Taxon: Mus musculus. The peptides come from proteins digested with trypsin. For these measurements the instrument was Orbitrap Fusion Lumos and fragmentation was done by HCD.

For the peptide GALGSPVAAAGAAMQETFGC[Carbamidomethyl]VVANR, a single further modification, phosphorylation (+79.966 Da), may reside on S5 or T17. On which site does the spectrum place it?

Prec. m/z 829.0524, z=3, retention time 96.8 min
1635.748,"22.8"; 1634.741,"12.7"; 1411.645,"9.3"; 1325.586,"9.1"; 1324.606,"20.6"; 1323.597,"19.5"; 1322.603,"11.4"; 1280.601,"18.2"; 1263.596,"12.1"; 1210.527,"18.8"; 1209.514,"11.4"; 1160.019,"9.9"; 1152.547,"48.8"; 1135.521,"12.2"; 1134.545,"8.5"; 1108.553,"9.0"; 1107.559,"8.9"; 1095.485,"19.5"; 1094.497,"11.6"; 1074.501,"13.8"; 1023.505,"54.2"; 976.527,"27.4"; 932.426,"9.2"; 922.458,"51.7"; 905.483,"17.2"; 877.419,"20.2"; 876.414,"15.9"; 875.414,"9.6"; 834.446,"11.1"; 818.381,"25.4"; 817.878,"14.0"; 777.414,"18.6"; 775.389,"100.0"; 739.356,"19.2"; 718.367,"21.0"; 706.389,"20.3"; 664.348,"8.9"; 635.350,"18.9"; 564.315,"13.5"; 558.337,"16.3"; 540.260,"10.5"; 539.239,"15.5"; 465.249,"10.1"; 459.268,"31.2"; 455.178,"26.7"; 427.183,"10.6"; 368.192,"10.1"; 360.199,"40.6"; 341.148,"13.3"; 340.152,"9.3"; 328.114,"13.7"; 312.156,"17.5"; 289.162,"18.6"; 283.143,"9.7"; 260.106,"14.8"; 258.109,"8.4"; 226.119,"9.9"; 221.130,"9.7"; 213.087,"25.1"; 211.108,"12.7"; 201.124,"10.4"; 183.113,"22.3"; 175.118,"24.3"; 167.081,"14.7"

The site that agrees with y9 at 1023.505, y10 at 1152.547 and y11 at 1280.601 is S5 and not T17. The peptide is GALGS[Phospho]PVAAAGAAMQETFGC[Carbamidomethyl]VVANR; the site is S5.

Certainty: confident
Marked peaks: 175.118 = y1; 258.109 = internal QE; 260.106 = internal MQ; 289.162 = y2; 360.199 = y3; 368.192 = b5-H3PO4; 459.268 = y4; 465.249 = b6-H3PO4; 558.337 = y5; 564.315 = b7-H3PO4; 635.350 = b8-H3PO4; 706.389 = b9-H3PO4; 718.367 = y6; 775.389 = y7; 834.446 = b11-H3PO4; 905.483 = b12-H3PO4; 922.458 = y8; 932.426 = b11; 976.527 = b13-H3PO4; 1023.505 = y9; 1074.501 = b13; 1107.559 = b14-H3PO4; 1108.553 = b14-H3PO4 M+1; 1134.545 = y10-H2O; 1135.521 = y10-NH3; 1152.547 = y10; 1280.601 = y11; 1411.645 = y12